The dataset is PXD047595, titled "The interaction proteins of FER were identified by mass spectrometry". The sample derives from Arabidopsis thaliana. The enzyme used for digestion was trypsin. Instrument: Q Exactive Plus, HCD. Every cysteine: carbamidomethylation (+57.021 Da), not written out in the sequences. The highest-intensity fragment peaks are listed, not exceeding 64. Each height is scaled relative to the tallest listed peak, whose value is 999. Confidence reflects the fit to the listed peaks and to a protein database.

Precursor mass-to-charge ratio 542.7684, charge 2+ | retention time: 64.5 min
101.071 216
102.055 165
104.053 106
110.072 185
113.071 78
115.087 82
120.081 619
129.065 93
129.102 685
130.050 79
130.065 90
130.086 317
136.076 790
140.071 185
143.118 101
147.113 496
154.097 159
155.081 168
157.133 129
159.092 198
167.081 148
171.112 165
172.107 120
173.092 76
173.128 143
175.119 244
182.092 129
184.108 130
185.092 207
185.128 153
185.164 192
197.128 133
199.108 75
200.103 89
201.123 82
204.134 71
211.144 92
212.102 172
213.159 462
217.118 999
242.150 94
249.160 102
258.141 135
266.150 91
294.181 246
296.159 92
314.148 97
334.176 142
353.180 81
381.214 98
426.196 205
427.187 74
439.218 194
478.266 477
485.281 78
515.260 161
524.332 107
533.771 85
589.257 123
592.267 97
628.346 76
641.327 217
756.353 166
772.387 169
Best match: QTVDYPSFK (confidence 99%)
Modified residues: none | Molecular formula: C50H73N11O16 | Explained intensity: 40% | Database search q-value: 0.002 | Stretches of unproven order: Q1-V3
Peaks accounted for:
101.071 216 a1
102.055 165 ?
104.053 106 ?
110.072 185 ?
113.071 78 ?
115.087 82 ?
120.081 619 Imm-F
129.065 93 ?
129.102 685 y1-H2O
130.050 79 ?
130.065 90 ?
130.086 317 y1-NH3
136.076 790 Imm-Y
140.071 185 ?
143.118 101 ?
147.113 496 y1
154.097 159 ?
155.081 168 ?
157.133 129 ?
159.092 198 ?
167.081 148 ?
171.112 165 ?
172.107 120 ?
173.092 76 ?
173.128 143 ?
175.119 244 ?
182.092 129 ?
184.108 130 ?
185.092 207 ?
185.128 153 ?
185.164 192 ?
197.128 133 ?
199.108 75 ?
200.103 89 ?
201.123 82 ?
204.134 71 ?
211.144 92 ?
212.102 172 b2-H2O
213.159 462 ?
217.118 999 ?
242.150 94 ?
249.160 102 ?
258.141 135 ?
266.150 91 ?
294.181 246 y2
296.159 92 ?
314.148 97 ?
334.176 142 ?
353.180 81 ?
381.214 98 y3
426.196 205 b4-H2O
427.187 74 b4-NH3
439.218 194 ?
478.266 477 y4
485.281 78 ?
515.260 161 ?
524.332 107 ?
533.771 85 ?
589.257 123 b5-H2O
592.267 97 ?
628.346 76 ?
641.327 217 y5
756.353 166 y6
772.387 169 ?